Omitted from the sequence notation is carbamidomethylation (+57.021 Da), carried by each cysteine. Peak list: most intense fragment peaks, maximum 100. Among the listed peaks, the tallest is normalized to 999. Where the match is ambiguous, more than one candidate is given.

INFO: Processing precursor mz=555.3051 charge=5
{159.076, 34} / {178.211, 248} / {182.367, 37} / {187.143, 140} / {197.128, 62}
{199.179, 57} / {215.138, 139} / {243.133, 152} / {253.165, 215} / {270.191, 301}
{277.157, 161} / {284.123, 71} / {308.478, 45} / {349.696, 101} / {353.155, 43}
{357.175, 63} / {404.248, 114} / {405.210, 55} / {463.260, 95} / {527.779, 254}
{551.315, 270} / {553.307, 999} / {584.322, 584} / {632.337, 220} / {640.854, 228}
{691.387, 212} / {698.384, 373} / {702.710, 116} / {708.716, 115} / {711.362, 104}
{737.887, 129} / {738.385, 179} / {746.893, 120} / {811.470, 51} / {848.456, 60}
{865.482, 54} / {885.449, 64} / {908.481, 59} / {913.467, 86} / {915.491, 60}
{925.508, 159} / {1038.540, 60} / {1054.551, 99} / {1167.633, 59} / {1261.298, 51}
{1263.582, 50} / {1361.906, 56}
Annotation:
y3: 404.25
y4: 551.32
y5: 698.38
y5++: 349.70
y6: 811.47
y7: 925.51
y7++: 463.26
y8: 1054.55
y8++: 527.78
y9: 1167.63
y9++: 584.32
y11++: 691.39
b2: 270.19
b5: 553.31
b5++: 277.16
b8: 848.46
b12++: 632.34
b14++: 746.89
y7-NH3: 908.48
b2-NH3: 253.17
b14-H2O++: 737.89
b17-H2O++: 915.49
int. SA: 159.08
int. TL-CO: 187.14
int. TL-H2O: 197.13
int. TL: 215.14
int. LE: 243.13
int. PGE: 284.12
int. LEN: 357.18
int. FKE: 405.21
b14-H2O++ isotope: 738.39
Best match: LRPGEPPTKESAQTLLENLFFKEK, secure
PTMs: none
Chemical formula: C126H202N32O38
Calculated monoisotopic mass: 2771.4858 Da
Error: +1.2 ppm
Cleavages seen: 13 of 23
From protein: DNA-directed RNA polymerase subunit beta (rpoB, P60281)
Position in protein: 272-295
Species: Mycolicibacterium smegmatis
Residues whose order the peaks leave open: L1-R2, P3-E5, P6-T8, K9-A12, K22-K24

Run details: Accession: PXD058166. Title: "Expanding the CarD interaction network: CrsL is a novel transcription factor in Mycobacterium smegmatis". organism=Mycolicibacterium smegmatis. Sample conditions: material: cells; genotype: CarD-FLAG; treatment: anhydrotetracycline induction; dose: 1 ng/mL anhydrotetracycline; time: stationary phase (24 h); medium: Middlebrook 7H9 with 0.2% glycerol and 0.05% Tween 80; extract: anti-FLAG immunoprecipitation eluate. Protease used: trypsin. Acquisition details: instrument Orbitrap Fusion Lumos, fragmentation HCD.